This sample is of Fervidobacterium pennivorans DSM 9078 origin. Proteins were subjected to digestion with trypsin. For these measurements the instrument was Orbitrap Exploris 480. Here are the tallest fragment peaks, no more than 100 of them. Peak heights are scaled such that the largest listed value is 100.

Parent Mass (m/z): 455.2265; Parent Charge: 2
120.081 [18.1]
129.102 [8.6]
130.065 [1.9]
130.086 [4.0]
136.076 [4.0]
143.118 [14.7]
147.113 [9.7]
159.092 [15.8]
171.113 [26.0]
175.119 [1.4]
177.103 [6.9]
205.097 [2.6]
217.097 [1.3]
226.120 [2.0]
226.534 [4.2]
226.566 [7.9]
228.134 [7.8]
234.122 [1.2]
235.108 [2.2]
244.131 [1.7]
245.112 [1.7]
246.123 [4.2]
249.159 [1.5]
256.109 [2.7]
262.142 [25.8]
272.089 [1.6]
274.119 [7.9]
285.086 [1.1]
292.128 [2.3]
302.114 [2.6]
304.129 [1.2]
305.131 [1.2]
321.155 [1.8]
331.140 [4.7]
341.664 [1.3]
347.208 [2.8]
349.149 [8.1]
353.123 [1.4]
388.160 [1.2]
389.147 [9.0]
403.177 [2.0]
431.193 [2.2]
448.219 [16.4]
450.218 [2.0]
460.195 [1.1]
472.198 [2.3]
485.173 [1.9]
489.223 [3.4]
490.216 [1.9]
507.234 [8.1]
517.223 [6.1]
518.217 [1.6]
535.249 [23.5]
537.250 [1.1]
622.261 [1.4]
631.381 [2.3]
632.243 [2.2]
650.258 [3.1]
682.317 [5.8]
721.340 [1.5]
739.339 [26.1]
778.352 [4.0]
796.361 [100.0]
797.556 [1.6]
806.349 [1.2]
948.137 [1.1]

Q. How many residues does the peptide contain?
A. 8 residues in total.

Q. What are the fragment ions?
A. F immonium at 120.081, y1-H2O at 129.102, y1-NH3 at 130.086, a2 at 143.118, y1 at 147.113, W immonium at 159.092, b2 at 171.113, int. GF-CO at 177.103, int. GF at 205.097, int. FS-H2O at 217.097, b3 at 228.134, int. FS at 235.108, y2-H2O at 244.131, y2-NH3 at 245.112, int. SW-CO at 246.123, int. SW-H2O at 256.109, y2 at 262.142, int. SW at 274.119, int. GFS at 292.128, int. WD at 302.114, y5++ at 341.664, int. GGFS at 349.149, int. SWD at 389.147, y3-NH3 at 431.193, y3 at 448.219, y4 at 535.249, y5 at 682.317, y6 at 739.339, y7-H2O at 778.352, y7 at 796.361

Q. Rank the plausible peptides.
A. LGGFSWDK
Probability: 99%
Next best: none in contention